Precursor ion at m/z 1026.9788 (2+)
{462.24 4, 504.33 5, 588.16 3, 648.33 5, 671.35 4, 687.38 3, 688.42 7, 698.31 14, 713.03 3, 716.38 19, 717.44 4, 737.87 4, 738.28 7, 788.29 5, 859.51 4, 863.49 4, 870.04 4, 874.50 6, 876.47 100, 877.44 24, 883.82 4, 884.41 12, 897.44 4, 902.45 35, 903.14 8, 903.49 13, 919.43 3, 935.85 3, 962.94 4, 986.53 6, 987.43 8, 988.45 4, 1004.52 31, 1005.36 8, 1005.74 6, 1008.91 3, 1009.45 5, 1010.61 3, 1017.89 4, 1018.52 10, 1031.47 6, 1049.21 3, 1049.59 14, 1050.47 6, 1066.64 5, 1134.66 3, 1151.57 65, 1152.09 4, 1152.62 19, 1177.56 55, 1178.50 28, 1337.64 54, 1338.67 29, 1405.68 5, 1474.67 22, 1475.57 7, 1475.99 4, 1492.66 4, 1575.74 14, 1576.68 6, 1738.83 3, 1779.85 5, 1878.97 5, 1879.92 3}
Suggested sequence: GASVYTHWFQPMGSTEVR
Chance of being right: 99%
Modifications: none
Molecular formula: C92H133N25O27S
Matched intensity: 82%
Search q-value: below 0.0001
Source protein: GS catalytic domain-containing protein (AB1Y20_014018, A0AB34II45)
Residues: 84-101
Precursor neutral mass: 2051.943 Da
Order not shown by the fragments: G1-A2, P11-M12, G13-S14, T15-E16
Annotated peaks: [(504.33, "y4"), (648.33, "y6"), (688.42, "a7"), (698.31, "b7-H2O"), (716.38, "b7"), (717.44, "b7 isotope"), (737.87, "y12^2+"), (859.51, "y8-NH3"), (870.04, "y14^2+"), (874.50, "a8"), (876.47, "y8"), (877.44, "y8 isotope"), (884.41, "b8-H2O"), (902.45, "b8"), (919.43, "y15^2+"), (962.94, "y16^2+"), (986.53, "y9-H2O"), (987.43, "y9-NH3"), (988.45, "y9-NH3 isotope"), (1004.52, "y9"), (1005.36, "y9 isotope"), (1031.47, "b9-H2O"), (1049.59, "b9"), (1050.47, "b9 isotope"), (1151.57, "y10"), (1177.56, "b10"), (1178.50, "b10 isotope"), (1337.64, "y11"), (1338.67, "y11 isotope"), (1405.68, "b12"), (1474.67, "y12"), (1475.57, "y12 isotope"), (1575.74, "y13"), (1576.68, "y13 isotope"), (1738.83, "y14"), (1779.85, "b16"), (1878.97, "b17"), (1879.92, "b17 isotope")]

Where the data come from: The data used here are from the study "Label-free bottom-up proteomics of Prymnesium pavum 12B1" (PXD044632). The sample analysed here came from Prymnesium parvum. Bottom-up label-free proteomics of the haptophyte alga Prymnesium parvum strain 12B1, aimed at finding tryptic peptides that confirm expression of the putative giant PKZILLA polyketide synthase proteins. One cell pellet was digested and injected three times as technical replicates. The enzyme used for digestion was trypsin. Spectra from Orbitrap Fusion, fragmentation method CID. The fragment scans are low resolution (about ±0.5 m/z).